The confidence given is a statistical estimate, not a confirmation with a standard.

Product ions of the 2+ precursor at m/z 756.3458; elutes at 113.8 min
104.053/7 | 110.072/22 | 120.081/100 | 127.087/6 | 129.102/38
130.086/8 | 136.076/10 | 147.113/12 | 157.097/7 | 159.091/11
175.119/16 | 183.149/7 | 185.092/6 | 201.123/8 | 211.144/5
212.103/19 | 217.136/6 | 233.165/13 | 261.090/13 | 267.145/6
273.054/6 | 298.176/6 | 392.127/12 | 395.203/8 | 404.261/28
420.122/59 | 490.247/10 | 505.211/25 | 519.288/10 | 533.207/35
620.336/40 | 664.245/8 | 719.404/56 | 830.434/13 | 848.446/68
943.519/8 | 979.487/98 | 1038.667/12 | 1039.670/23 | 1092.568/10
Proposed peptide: C(pyrocam)EFIMEVTDKTR
P(correct): 0.75
Precursor neutral mass: 1510.677 Da
Ion assignments:
104.053/7 Imm-M | 110.072/22 ? | 120.081/100 Imm-F | 127.087/6 ? | 129.102/38 ?
130.086/8 ? | 136.076/10 ? | 147.113/12 ? | 157.097/7 ? | 159.091/11 ?
175.119/16 y1+ | 183.149/7 ? | 185.092/6 ? | 201.123/8 int. VT | 211.144/5 ?
212.103/19 ? | 217.136/6 ? | 233.165/13 ? | 261.090/13 int. ME | 267.145/6 ?
273.054/6 b2+ | 298.176/6 ? | 392.127/12 a3+ | 395.203/8 ? | 404.261/28 y3+
420.122/59 b3+ | 490.247/10 y8++ | 505.211/25 a4+ | 519.288/10 y4+ | 533.207/35 b4+
620.336/40 y5+ | 664.245/8 b5+ | 719.404/56 y6+ | 830.434/13 y7-H2O+ | 848.446/68 y7+
943.519/8 ? | 979.487/98 y8+ | 1038.667/12 ? | 1039.670/23 ? | 1092.568/10 y9+

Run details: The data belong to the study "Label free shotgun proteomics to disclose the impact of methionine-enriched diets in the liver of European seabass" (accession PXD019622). The biological source of the sample is Dicentrarchus labrax. The protease here was trypsin. Measurements were performed with Q Exactive as the instrument.